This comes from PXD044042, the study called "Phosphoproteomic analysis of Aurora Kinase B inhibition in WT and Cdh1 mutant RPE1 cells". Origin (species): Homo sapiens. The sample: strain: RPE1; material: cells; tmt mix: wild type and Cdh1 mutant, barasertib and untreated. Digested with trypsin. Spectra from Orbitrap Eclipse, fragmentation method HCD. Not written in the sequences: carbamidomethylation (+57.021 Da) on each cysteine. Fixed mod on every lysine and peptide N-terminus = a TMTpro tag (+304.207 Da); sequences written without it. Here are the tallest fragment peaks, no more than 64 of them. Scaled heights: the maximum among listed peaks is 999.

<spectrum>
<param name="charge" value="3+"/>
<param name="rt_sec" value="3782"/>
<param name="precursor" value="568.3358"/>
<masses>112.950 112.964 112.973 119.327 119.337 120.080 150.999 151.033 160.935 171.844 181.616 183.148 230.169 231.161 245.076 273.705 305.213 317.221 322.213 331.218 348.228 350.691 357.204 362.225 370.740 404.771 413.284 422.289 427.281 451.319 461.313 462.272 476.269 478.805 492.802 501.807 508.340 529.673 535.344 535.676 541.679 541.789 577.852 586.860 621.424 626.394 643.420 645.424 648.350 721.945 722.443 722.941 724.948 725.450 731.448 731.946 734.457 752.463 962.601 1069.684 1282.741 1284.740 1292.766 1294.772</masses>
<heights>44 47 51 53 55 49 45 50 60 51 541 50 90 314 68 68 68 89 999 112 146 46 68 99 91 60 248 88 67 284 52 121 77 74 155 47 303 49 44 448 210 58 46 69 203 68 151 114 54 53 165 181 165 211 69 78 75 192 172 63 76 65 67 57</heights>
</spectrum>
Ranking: {"RLS[Phospho]PIMLGK": "firm"}
PTMs: phosphorylation on S3; Calculated monoisotopic mass: 1701.9862 Da; Error: -0.4 ppm; Matched intensity: 46%; Bond coverage: 6 of 8; Source protein: Desumoylating isopeptidase 1 (DESI1, Q6ICB0); Taxon: Homo sapiens; Neutral mass: 1701.986 Da
Peak labels: b1^2 (231.161) | whole tag (305.213) | b3-98^2 (322.213) | b4-98^2 (370.740) | b5-98^2 (427.281) | y1 (451.319) | b1 (461.313) | b5^2 (476.269) | b6-98^2 (492.802) | y2 (508.340) | prec-98^3 (535.676) | b6^2 (541.789) | b8-98^2 (577.852) | y3 (621.424) | b3-98 (643.420) | y4-18 (734.457) | y4 (752.463) | y6 (962.601)